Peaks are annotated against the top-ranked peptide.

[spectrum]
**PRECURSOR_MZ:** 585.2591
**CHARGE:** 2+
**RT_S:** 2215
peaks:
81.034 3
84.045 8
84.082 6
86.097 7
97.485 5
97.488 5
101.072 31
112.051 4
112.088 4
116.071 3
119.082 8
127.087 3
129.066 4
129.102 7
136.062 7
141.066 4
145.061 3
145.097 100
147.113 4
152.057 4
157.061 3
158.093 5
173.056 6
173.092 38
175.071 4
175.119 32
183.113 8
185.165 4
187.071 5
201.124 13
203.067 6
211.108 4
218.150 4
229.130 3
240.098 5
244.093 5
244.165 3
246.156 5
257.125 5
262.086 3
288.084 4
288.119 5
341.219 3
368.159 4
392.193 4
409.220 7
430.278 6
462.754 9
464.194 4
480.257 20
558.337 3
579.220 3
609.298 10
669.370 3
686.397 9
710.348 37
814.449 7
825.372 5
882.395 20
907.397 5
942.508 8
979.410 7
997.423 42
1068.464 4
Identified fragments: y1 = 175.12, y2 = 246.16, y3 = 409.22, y4 = 480.26, y5 = 609.30, y6 = 710.35, y7 = 825.37, y8 = 882.40, y9 = 997.42, y10 = 1068.46, b2 = 173.09, b3 = 288.12, y1-NH3 = 158.09, y2-NH3 = 229.13, y3-NH3 = 392.19, y9-H2O = 979.41, a2 = 145.10, int(DG-CO) = 145.06, int(DG) = 173.06, int(AD) = 187.07, int(ADG) = 244.09, int(DGD) = 288.08, immonium E-H2O = 84.05, immonium R-NH3 = 112.09
Ranked matches:
  TADGDTEAYAR	almost certain, 99%
PTMs: none
Molecular formula: C47H72N14O21
Calculated mass: 1168.4996 Da
Precursor mass error: +3.4 ppm
Bond coverage: 10 of 10
Precursor neutral mass: 1168.504 Da
Cleavage: one end was not made by the enzyme
Order taken from the database: none

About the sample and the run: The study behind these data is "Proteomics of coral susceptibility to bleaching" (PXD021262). The peptides come from proteins digested with trypsin. Spectra were acquired by HCD fragmentation; the instrument was Q Exactive.